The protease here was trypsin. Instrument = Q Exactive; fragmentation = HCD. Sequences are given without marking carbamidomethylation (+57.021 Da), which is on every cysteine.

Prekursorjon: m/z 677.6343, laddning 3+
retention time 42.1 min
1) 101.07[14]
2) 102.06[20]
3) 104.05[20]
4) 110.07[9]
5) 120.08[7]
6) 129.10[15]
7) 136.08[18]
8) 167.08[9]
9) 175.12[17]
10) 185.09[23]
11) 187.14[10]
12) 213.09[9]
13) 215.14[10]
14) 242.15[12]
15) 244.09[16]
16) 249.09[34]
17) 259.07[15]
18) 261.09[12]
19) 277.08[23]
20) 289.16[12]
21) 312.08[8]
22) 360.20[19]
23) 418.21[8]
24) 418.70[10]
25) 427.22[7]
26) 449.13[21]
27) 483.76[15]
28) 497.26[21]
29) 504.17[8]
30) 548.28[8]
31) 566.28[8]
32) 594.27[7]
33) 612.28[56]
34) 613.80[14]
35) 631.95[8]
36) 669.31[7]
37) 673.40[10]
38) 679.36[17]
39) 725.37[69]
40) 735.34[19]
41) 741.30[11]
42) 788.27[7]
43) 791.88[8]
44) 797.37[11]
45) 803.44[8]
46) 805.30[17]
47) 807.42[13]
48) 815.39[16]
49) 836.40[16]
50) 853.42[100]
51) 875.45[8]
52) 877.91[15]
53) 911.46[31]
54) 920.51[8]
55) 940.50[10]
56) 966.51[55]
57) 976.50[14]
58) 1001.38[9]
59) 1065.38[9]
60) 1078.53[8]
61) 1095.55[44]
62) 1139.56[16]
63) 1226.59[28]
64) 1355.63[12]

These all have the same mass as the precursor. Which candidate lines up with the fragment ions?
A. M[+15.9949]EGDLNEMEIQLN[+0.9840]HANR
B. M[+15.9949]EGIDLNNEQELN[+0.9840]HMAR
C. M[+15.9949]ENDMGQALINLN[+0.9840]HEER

A; M[+15.9949]EGDLNEMEIQLN[+0.9840]HANR.

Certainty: 99%
Matched peaks:
101.07 → immonium Q
102.06 → immonium E
104.05 → immonium M
110.07 → immonium H
175.12 → y1+
213.09 → b2-CH4SO+
242.15 → internal IQ
244.09 → internal NE
249.09 → a2+
259.07 → b2-H2O+
261.09 → internal EM
277.08 → b2+
289.16 → y2+
360.20 → y3+
418.70 → y7-NH3++
427.22 → y7++
449.13 → b4+
483.76 → y8++
497.26 → y4+
504.17 → internal NEME
548.28 → y9++
612.28 → y5+
613.80 → y10++
669.31 → y11-H2O++
725.37 → y6+
735.34 → y12++
741.30 → b7-CH4SO+
788.27 → b7-NH3+
791.88 → y13++
805.30 → b7+
836.40 → y7-NH3+
853.42 → y7+
877.91 → y15++
966.51 → y8+
1001.38 → b9-CH4SO+
1065.38 → b9+
1078.53 → y9-NH3+
1095.55 → y9+
1226.59 → y10+
1355.63 → y11+